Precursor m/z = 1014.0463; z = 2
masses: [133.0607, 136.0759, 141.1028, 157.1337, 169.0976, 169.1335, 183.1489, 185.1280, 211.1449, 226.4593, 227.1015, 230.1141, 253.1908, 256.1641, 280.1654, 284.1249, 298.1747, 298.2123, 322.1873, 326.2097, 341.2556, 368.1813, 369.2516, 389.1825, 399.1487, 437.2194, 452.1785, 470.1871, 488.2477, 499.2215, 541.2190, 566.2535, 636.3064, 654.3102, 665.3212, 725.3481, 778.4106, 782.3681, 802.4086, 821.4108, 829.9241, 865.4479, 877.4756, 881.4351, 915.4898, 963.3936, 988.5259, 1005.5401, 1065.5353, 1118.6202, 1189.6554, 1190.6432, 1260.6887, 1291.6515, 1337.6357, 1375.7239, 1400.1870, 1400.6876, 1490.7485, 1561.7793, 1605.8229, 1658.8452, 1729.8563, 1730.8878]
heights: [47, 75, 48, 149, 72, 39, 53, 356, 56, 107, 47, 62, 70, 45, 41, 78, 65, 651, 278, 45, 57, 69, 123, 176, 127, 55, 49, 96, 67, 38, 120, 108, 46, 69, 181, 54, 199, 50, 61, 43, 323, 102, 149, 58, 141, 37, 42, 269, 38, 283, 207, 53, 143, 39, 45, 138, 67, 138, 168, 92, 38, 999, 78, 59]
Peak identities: 322.19 -> y2, 437.22 -> y3, 566.25 -> y4, 665.32 -> y5, 778.41 -> y6, 877.48 -> y7, 1005.54 -> y8, 1118.62 -> y9, 1189.66 -> y10, 1260.69 -> y11, 1375.72 -> y12, 1490.75 -> y13, 1561.78 -> y14, 1658.85 -> y15, 829.92 -> y15 2+, 1729.86 -> y16, 865.45 -> y16 2+, 185.13 -> b2, 298.21 -> b3, 369.25 -> b4, 988.53 -> y8-NH3, 821.41 -> y15-NH3 2+, 157.13 -> a2, 341.26 -> a4, 141.10 -> AP-CO internal, 169.10 -> AP internal, 256.16 -> AAL internal, 284.12 -> PAD internal, 399.15 -> PADD internal, 470.19 -> PADDA internal
Match: ALLAPADDAALQVIVEDFR
Conf.: 99%
Alternatives: none
PTMs: none; Formula: C91H147N23O29; Precursor error: +2.2 ppm; Matched intensity: 72%; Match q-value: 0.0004; Order taken from the database: A1-L2, F18-R19

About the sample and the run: Recorded for this sample: organism: Mycobacterium smegmatis; material: cell lysate immunoprecipitate; treatment: anti-FLAG pull-down; time: 12 h growth. The peptides result from digestion with trypsin. Spectra from orbitrap, fragmentation method HCD.